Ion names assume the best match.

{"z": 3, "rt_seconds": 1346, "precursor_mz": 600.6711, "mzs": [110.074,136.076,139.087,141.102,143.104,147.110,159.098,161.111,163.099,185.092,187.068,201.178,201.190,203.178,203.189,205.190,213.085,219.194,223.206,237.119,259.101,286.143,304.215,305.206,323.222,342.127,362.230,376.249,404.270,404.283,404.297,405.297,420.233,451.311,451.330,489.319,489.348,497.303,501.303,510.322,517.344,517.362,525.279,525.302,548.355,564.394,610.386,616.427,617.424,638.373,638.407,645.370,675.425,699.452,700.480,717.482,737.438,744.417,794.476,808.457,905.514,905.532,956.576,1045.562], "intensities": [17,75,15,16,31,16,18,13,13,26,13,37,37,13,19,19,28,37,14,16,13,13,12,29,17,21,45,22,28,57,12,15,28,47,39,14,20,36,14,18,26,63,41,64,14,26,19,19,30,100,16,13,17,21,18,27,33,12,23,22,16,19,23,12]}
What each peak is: 451.311 y1 | 564.394 y2 | 808.457 y4 | 905.514 y5 | 362.230 b1 | 525.279 b2 | 638.373 b3 | 737.438 b4 | 794.476 b5 | 675.425 y3-H2O | 1045.562 y7-H2O | 497.303 a2 | 610.386 a3 | 342.127 internal-PDE | 136.076 immonium Y | 305.206 intact tag
Best match: (itraq8)-GYLVGTPDELK(itraq8)
Probability: 0.99
Formula: C68[13C]14H134N18[15N]2O24
Theoretical neutral mass: 1799.0290 Da
Mass error: -20.8 ppm
Explained intensity: 34%
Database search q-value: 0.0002
Residues whose order the peaks leave open: D8-E9

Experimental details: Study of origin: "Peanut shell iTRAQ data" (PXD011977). organism=Arachis hypogaea. The sample: run type: fraction series; material: shell; extract: high-pH reversed-phase peptide fraction; itraq channels: mixed treatment conditions. Protease for the digest: trypsin. The peptides were measured on TripleTOF 5600.